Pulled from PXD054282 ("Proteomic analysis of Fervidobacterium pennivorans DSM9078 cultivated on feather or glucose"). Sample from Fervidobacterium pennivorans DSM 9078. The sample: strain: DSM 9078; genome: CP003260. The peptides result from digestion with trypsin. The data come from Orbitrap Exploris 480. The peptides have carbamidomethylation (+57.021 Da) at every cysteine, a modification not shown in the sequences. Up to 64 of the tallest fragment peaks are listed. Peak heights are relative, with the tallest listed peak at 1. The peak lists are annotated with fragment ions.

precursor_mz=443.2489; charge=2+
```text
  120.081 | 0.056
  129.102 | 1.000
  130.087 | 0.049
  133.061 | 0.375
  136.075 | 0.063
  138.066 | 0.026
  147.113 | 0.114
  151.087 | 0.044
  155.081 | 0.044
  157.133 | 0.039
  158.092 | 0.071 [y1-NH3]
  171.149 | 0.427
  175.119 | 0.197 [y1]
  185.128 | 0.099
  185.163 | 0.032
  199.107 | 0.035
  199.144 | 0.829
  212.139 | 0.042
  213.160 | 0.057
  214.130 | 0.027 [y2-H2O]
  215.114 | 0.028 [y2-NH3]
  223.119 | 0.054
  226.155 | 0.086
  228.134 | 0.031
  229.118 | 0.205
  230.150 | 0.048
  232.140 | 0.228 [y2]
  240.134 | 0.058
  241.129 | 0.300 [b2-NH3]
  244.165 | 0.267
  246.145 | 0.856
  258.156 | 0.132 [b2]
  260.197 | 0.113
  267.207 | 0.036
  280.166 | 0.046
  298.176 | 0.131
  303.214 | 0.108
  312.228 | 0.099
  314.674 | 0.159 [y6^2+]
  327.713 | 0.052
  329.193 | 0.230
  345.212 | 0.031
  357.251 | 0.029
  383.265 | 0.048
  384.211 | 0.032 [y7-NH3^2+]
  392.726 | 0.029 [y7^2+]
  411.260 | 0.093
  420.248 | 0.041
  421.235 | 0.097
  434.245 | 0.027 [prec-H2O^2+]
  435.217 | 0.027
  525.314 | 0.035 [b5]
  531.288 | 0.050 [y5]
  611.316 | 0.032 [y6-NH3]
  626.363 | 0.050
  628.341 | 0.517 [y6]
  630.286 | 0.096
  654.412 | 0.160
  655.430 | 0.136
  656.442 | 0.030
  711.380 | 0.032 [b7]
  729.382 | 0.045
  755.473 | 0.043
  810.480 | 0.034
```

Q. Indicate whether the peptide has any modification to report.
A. No, none to report.

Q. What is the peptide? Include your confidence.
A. TRPGIEGR
Probability: 99%
Also possible: none in contention

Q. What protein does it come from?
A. histidine kinase (Ferpe_0081, H9U9Q0), residues 107 to 114.

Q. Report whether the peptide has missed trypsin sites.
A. Missed sites: 0.

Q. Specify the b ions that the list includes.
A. b2, b5 and b7.